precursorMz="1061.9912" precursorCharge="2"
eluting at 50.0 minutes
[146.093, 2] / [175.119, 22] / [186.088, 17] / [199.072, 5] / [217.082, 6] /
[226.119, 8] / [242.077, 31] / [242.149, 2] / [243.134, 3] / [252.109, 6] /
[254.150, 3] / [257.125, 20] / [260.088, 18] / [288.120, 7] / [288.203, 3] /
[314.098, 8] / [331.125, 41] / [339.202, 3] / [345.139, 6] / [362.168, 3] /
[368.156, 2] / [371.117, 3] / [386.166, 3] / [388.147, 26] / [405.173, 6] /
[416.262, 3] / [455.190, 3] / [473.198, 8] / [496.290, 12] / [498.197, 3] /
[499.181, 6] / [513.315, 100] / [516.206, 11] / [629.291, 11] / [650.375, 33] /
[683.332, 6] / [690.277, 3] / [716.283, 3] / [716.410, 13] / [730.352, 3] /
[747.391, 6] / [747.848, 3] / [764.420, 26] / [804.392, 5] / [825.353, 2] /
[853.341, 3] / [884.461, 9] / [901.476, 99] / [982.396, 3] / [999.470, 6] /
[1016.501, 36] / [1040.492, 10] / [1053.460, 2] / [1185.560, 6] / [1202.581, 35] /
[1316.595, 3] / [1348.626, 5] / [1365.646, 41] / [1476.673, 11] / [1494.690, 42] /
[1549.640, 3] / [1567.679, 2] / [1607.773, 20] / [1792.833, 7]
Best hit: (carb)-SEAGQIEYWDHNHPQLR - highly likely, 90%
Modified residues: carbamylation on the N-terminus; Molecular formula: C92H131N29O30; Theoretical neutral mass: 2121.9617 Da; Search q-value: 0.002; Precursor neutral mass: 2121.968 Da
Peak annotations: y1+ = 175.119; internal GQ = 186.088; internal PQ = 226.119; b2-H2O+ = 242.077; internal QI = 242.149; internal IE = 243.134; internal HN = 252.109; internal AGQ = 257.125; b2+ = 260.088; y2+ = 288.203; b3+ = 331.125; internal PQL = 339.202; internal EAGQ = 386.166; b4+ = 388.147; y3+ = 416.262; y4-NH3+ = 496.290; b5-H2O+ = 498.197; b5-NH3+ = 499.181; y4+ = 513.315; b5+ = 516.206; b6+ = 629.291; y5+ = 650.375; y10++ = 683.332; y6-NH3+ = 747.391; y11++ = 747.848; y6+ = 764.420; y12++ = 804.392; y7+ = 901.476; y8-NH3+ = 999.470; y8+ = 1016.501; y9-NH3+ = 1185.560; y9+ = 1202.581; y10-NH3+ = 1348.626; y10+ = 1365.646; y11-H2O+ = 1476.673; y11+ = 1494.690; y12+ = 1607.773

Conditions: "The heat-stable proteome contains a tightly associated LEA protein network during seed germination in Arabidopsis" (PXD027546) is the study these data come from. Sample source (organism): Arabidopsis thaliana. Heat-stable protein fraction (95 °C, 10 min); filter-aided urea digestion with trypsin/Lys-C; C18 desalting; nanoLC on a PepMap C18 25 cm column with a 120 min gradient; Q Exactive HF, data-dependent top-10 positive-mode acquisition. Recorded for this sample: strain: Col-0; genotype: wild type; extract: heat-stable protein fraction. Proteins were subjected to digestion with trypsin. MS instrument: Q Exactive HF | fragmentation: HCD.